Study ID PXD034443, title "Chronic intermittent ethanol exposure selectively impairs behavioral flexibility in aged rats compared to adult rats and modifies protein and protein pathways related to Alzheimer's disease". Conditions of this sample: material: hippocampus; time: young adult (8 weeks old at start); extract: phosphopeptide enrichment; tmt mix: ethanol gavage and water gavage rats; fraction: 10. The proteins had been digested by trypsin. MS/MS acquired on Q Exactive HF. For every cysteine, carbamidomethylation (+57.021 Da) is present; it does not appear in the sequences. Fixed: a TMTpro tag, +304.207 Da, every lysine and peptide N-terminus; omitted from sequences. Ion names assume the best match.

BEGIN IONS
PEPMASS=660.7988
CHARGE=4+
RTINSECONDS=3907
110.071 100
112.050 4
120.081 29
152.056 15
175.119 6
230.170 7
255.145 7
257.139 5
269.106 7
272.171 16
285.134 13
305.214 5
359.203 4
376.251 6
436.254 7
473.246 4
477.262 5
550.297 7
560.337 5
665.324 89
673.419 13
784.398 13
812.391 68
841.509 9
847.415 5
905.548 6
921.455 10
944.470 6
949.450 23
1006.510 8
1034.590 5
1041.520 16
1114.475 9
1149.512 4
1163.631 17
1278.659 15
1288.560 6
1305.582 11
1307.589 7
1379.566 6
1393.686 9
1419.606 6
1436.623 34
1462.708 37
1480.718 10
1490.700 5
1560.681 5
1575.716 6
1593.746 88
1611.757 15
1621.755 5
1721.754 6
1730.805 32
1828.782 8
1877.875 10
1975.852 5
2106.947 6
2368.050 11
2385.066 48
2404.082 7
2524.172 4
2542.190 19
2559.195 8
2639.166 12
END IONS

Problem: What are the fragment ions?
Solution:
110.07,imm. H
120.08,imm. F
175.12,y1
255.15,y2-NH3
257.14,internal FH-CO
269.11,internal HM
272.17,y2
285.13,internal FH
305.21,cleaved tag
359.20,y3
436.25,b1
473.25,y4
550.30,b2
665.32,b3
784.40,a4
812.39,b4
905.55,y5
921.46,a5
949.45,b5
1034.59,y6
1149.51,b7-H3PO4
1163.63,y7
1278.66,y8
1379.57,b9-H3PO4
1393.69,y9
1462.71,y10-H3PO4
1560.68,y10
1593.75,y11-H3PO4
1730.81,y12-H3PO4
1828.78,y12
1877.88,y13-H3PO4
1975.85,y13
2106.95,y15-H3PO4

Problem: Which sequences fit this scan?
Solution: MNDFHMS[Phospho]DDEEKNSPR
P(correct): 99%